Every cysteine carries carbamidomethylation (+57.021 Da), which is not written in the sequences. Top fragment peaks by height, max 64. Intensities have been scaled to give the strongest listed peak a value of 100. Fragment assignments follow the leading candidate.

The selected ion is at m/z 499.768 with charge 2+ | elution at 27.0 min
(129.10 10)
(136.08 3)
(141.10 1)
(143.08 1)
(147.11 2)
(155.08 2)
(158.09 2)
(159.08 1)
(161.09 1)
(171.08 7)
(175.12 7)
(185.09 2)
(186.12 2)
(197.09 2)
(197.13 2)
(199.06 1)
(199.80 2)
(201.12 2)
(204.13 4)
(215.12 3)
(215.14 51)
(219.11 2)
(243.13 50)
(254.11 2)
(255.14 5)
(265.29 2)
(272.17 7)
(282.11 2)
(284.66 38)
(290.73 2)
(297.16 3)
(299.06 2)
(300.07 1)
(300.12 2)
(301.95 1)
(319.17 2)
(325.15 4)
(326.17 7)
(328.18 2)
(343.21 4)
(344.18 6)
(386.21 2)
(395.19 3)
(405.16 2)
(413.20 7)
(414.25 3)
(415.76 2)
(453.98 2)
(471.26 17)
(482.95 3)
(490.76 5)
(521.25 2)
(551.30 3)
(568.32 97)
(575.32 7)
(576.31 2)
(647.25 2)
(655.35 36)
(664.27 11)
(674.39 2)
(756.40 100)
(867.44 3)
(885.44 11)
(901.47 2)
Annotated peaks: 175.12 y1 +R, 272.17 y2 +P, 343.21 y3 +A, 414.25 y4 +A, 568.32 y6 +PG, 284.66 y6^2, 655.35 y7 +S, 328.18 y7^2, 756.40 y8 +T, 885.44 y9 +E, 243.13 b2 +LE, 344.18 b3 +T, 158.09 y1-17, 255.14 y2-17, 551.30 y6-17, 319.17 y7-18^2, 867.44 y9-18, 326.17 b3-18, 413.20 b4-18, 215.14 a2, 490.76 parent-18^2, 143.08 internal AA, 155.08 internal PG, 185.09 internal SP, 297.16 internal PGAA
Possible peptides:
* LETSPGAAPR | firm, 99%
Calculated monoisotopic mass: 997.5193 Da
Intensity explained: 79%
Source protein: Capping protein, Arp2/3 and myosin-I linker protein 2 (CARMIL2, Q6F5E8)
Protein's organism: Homo sapiens
Precursor neutral mass: 997.521 Da
Residues the ladder does not order: P5-G6

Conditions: Sample source (organism): Homo sapiens. These are HCD spectra.